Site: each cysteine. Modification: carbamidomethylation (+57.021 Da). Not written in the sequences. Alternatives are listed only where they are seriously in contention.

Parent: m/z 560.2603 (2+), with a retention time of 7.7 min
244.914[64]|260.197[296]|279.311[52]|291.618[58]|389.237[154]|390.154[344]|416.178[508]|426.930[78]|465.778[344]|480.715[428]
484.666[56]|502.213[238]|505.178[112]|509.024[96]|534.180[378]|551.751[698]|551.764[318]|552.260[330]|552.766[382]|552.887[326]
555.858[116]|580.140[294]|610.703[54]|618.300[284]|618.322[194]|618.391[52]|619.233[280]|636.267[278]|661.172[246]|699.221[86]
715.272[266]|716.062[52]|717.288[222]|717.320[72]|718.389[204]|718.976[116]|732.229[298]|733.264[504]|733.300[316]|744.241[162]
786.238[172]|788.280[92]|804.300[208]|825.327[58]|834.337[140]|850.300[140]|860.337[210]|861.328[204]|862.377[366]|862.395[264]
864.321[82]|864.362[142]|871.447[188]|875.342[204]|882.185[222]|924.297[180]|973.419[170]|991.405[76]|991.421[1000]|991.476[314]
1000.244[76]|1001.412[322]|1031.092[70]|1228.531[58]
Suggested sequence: KEEDNDEIK [near certain, 99%]
Modifications: none; Calculated monoisotopic mass: 1118.5091 Da; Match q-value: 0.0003; Source protein: Cysteine and histidine-rich domain-containing protein 1 (CHORDC1, Q9UHD1); Observed mass: 1118.506 Da
Peak identities:
244.914[64] "unassigned"|260.197[296] "y2"|279.311[52] "unassigned"|291.618[58] "unassigned"|389.237[154] "y3"|390.154[344] "unassigned"|416.178[508] "unassigned"|426.930[78] "unassigned"|465.778[344] "unassigned"|480.715[428] "unassigned"
484.666[56] "unassigned"|502.213[238] "b4"|505.178[112] "unassigned"|509.024[96] "unassigned"|534.180[378] "unassigned"|551.751[698] "parent-NH3(2+)"|551.764[318] "unassigned"|552.260[330] "unassigned"|552.766[382] "unassigned"|552.887[326] "unassigned"
555.858[116] "unassigned"|580.140[294] "unassigned"|610.703[54] "unassigned"|618.300[284] "y5"|618.322[194] "unassigned"|618.391[52] "unassigned"|619.233[280] "unassigned"|636.267[278] "unassigned"|661.172[246] "unassigned"|699.221[86] "unassigned"
715.272[266] "unassigned"|716.062[52] "unassigned"|717.288[222] "unassigned"|717.320[72] "unassigned"|718.389[204] "unassigned"|718.976[116] "unassigned"|732.229[298] "unassigned"|733.264[504] "unassigned"|733.300[316] "unassigned"|744.241[162] "unassigned"
786.238[172] "unassigned"|788.280[92] "unassigned"|804.300[208] "unassigned"|825.327[58] "unassigned"|834.337[140] "unassigned"|850.300[140] "unassigned"|860.337[210] "b7"|861.328[204] "unassigned"|862.377[366] "y7"|862.395[264] "unassigned"
864.321[82] "unassigned"|864.362[142] "unassigned"|871.447[188] "unassigned"|875.342[204] "unassigned"|882.185[222] "unassigned"|924.297[180] "unassigned"|973.419[170] "b8"|991.405[76] "unassigned"|991.421[1000] "y8"|991.476[314] "unassigned"
1000.244[76] "unassigned"|1001.412[322] "unassigned"|1031.092[70] "unassigned"|1228.531[58] "unassigned"

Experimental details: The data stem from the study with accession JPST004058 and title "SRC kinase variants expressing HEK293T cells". Taxonomy: Homo sapiens. Recorded for this sample: strain: HEK293T; material: cell lysate; extract: TiO2 phosphopeptide enrichment. The proteins underwent trypsin digestion.